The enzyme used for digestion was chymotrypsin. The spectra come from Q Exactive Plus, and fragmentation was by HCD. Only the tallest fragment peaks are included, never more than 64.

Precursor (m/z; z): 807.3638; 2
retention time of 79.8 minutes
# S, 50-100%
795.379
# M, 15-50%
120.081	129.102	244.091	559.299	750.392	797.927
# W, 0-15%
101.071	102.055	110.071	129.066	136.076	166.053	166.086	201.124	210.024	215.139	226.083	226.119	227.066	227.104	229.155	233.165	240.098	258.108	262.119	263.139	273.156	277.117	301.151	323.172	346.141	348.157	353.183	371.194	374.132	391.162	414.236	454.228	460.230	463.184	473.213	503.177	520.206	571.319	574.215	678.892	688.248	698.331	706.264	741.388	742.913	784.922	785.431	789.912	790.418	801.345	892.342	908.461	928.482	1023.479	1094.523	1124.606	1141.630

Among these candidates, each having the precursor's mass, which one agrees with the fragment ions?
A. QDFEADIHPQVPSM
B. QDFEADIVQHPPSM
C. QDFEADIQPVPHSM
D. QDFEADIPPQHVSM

Candidate D: QDFEADIPPQHVSM. Matched fragment ions of the b and y series: 8 for A, 8 for B, 8 for C and 10 for D.

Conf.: very strong
Interpreted peaks: y4 473.213, y6 +PQ 698.331, y7 +P 795.379, y8 +I 908.461, y9 +D 1023.479, y10 +A 1094.523, b2 +QD 244.091, b3 +F 391.162, b4 +E 520.206, b6 +AD 706.264, b2-H2O 226.083, b2-NH3 227.066, b3-NH3 374.132, b4-NH3 503.177, b5-NH3 574.215, b6-H2O 688.248, b7-H2O 801.345, a1 101.071, int. PQ 226.119, int. FE 277.117, int. PPQ 323.172, int. PPQH 460.230, int. DFEA 463.184, int. PPQHV 559.299, imm E 102.055, imm H 110.071, imm F 120.081